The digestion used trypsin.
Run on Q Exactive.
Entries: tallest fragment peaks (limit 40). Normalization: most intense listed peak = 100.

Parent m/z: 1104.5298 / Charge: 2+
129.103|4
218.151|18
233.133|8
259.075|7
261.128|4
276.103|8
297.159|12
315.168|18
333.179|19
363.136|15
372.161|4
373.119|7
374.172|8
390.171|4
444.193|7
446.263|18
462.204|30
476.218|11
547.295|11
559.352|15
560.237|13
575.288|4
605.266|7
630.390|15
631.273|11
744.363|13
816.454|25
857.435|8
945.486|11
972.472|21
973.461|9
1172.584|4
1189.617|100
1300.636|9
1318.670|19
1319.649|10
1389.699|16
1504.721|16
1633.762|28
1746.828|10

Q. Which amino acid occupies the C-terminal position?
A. Lysine [K].

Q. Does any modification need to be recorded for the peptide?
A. Yes. Modification(s): oxidation on M4.

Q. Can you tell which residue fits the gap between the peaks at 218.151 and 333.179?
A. It works out to 115.028, which fits aspartate (D) (residue mass 115.027).

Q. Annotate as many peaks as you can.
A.
218.151,y2
333.179,y3
446.263,y4
559.352,y5
630.390,y6
816.454,y8
945.486,y9
1189.617,y11
1318.670,y12
1389.699,y13
1504.721,y14
1633.762,y15
315.168,b3
462.204,b4
575.288,b5
129.103,y1-H2O
1172.584,y11-NH3
1300.636,y12-H2O
297.159,b3-H2O
444.193,b4-H2O
547.295,a5
233.133,internal M[+15.9949]I-CO
261.128,internal M[+15.9949]I
276.103,internal QM[+15.9949]
363.136,internal SQM[+15.9949]
372.161,internal M[+15.9949]IE-H2O
374.172,internal EPF
390.171,internal M[+15.9949]IE
476.218,internal SQM[+15.9949]I
560.237,internal PFEGE
631.273,internal PFEGEA

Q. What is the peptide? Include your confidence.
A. VSQM[+15.9949]IEDAEPFEGEALLDAK, probability 99%